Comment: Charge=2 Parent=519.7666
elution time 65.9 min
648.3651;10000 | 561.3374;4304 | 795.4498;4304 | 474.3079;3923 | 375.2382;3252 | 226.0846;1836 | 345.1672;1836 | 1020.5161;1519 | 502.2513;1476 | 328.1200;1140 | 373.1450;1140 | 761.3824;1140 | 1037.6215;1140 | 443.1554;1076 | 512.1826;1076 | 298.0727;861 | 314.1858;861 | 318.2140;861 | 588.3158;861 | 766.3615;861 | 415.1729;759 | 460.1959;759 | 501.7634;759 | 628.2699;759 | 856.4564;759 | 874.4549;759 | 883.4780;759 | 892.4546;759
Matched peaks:
  375.2382 y3
  474.3079 y4
  561.3374 y5
  648.3651 y6
  795.4498 y7
  892.4546 y8-NH3
  226.0846 b2-H2O
  373.1450 b3-H2O
Sequence: ENFSSVSLR
Confidence: 99%
Runners-up: -
Modified residues: none
Calculated monoisotopic mass: 1037.5142 Da
Mass error: +4.3 ppm
Backbone bonds with an ion: 5 of 8

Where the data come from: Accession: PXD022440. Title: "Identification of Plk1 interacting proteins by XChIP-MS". The sample was taken from Xenopus laevis. The study asks which chromatin-bound and nuclear proteins interact with Polo-like kinase 1 during unperturbed DNA replication in Xenopus egg extracts. Sperm nuclei replicated in extract for 15 or 60 minutes were cross-linked, their chromatin was sheared, and it was immunoprecipitated with anti-Plk1 or pre-immune control serum before shotgun proteomics. Peptides were generated by digestion with trypsin. The peptides were measured on TripleTOF 4600.